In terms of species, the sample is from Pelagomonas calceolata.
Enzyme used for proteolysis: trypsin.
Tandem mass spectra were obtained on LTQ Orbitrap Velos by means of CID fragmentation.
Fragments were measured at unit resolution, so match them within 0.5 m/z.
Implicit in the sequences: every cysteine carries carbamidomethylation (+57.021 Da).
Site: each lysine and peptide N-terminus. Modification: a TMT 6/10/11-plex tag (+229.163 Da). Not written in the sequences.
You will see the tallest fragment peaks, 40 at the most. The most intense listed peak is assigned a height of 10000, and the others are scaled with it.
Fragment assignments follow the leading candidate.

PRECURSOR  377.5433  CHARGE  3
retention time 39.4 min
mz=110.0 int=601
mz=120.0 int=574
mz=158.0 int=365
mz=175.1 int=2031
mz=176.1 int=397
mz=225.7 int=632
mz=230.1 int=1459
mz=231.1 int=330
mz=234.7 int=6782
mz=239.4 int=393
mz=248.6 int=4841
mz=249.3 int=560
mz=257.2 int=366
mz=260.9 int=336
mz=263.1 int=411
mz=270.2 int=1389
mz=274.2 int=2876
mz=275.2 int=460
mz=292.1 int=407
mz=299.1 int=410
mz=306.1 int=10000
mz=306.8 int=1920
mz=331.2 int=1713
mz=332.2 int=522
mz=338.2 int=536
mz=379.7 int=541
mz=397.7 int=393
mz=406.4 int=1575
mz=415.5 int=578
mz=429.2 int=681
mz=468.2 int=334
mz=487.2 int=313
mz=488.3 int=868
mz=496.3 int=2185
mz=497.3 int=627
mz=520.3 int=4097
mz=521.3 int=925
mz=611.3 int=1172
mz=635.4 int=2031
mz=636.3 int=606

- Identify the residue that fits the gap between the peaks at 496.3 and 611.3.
  Observed difference: 115.0. Matching residue: aspartate (D). Residue mass: 115.0.

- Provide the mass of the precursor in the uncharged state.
  Using (m/z − 1.00728) × 3, the mass is 1129.608 Da.

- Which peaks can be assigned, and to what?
  175.1 y1, 274.2 y2, 520.3 y4, 260.9 y4^2, 635.4 y5, 496.3 b2, 248.6 b2^2, 611.3 b3, 306.1 b3^2, 379.7 b4^2, 429.2 b5^2, 257.2 y2-NH3, 331.2 a1, 468.2 a2, 110.0 immonium H, 120.0 immonium F, 497.3 b2 iso1, 521.3 y4 iso1, 636.3 y5 iso1

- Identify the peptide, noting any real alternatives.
  - EHDFVVR	98%

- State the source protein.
  ACT domain-containing protein (PCAL00307_LOCUS16441, A0A7S4A1U3), residues 589 to 595.

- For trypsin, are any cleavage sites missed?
  Count: 0.

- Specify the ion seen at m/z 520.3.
  What appears at m/z 520.3 is y4, namely the last 4 residues (FVVR), charge 1+.